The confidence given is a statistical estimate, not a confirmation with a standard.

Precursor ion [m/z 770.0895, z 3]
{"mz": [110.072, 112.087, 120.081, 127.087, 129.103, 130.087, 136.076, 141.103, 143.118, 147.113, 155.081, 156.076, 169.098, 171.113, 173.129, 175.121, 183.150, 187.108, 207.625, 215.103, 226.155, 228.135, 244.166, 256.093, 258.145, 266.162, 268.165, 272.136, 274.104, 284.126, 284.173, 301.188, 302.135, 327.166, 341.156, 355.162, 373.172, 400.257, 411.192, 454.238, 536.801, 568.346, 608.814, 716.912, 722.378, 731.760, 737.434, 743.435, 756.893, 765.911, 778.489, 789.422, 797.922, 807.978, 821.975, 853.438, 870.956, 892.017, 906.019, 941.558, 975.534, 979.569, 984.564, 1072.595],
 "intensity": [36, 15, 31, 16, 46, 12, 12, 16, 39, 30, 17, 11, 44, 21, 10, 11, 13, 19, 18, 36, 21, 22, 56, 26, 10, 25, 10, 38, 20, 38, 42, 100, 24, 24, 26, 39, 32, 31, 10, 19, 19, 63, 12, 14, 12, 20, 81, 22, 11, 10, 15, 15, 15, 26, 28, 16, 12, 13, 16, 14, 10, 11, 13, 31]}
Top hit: RDS(+79.97)IIRPANLLNSPIPAVGPK (confidence 98%)
Precursor error: +0.1 ppm
Intensity explained: 44%
Protein's organism: Neurospora crassa
Measured neutral mass: 2307.247 Da
Peak labels:
ion	m/z
immonium R-NH3	112.09
y1-H2O	129.10
y1-NH3	130.09
y1	147.11
y2-H2O	226.16
AVG internal	228.14
y2	244.17
PAV internal	268.17
b2	272.14
y3	301.19
b3-H3PO4	341.16
y4	400.26
b4-H3PO4	454.24
y6	568.35
b10²⁺	608.81
b13-H3PO4²⁺	716.91
b12²⁺	722.38
prec-H3PO4³⁺	737.43
b13-H2O²⁺	756.89
y8	778.49
b15-H3PO4²⁺	821.98
b15²⁺	870.96
b17-H3PO4²⁺	906.02

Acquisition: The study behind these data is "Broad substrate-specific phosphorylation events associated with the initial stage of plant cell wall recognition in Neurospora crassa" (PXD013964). Source species: Neurospora crassa. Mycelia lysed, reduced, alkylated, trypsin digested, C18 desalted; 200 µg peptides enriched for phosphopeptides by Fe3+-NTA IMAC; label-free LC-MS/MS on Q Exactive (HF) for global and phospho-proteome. Recorded for this sample: strain: FGSC 2489; genotype: wild type; medium: Vogel's salts, pre-grown on 2% sucrose; treatment: D-galacturonic acid + L-rhamnose; dose: 1 mM each; time: 2 minute; extract: IMAC phosphopeptide enrichment. The proteins had been digested by trypsin.